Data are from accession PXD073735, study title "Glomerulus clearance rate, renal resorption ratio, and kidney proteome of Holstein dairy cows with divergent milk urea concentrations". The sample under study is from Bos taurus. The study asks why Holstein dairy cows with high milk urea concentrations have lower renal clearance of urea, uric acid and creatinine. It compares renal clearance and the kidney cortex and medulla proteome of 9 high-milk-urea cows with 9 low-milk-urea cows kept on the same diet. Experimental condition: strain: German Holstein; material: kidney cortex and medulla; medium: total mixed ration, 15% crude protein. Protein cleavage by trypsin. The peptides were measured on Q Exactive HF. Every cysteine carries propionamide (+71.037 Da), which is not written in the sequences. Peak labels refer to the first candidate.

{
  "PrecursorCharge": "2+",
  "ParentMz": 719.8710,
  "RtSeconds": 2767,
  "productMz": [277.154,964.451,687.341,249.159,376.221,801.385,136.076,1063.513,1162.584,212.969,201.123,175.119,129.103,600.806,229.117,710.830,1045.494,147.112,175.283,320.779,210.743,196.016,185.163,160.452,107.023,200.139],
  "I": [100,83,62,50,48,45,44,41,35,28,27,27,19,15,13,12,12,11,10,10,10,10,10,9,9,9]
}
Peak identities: 175.119 (y1 +R) | 687.341 (y6) | 801.385 (y7 +N) | 964.451 (y8 +Y) | 1063.513 (y9 +V) | 1162.584 (y10 +V) | 277.154 (b2 +YL) | 376.221 (b3 +V) | 1045.494 (y9-H2O) | 249.159 (a2) | 136.076 (immonium Y)
Candidate sequences: {"YLVVYNPSEQAR": "99%"}
Mods: none; Chemical formula: C65H99N17O20; Theoretical neutral mass: 1437.7252 Da; Mass error: +1.5 ppm; Share of listed intensity explained: 73%; Bond coverage: 6 of 11; Protein match: Alpha-mannosidase (MAN2A1, F1N7T2); Protein positions: 650-661; Taxon: Bos taurus; Observed mass: 1437.727 Da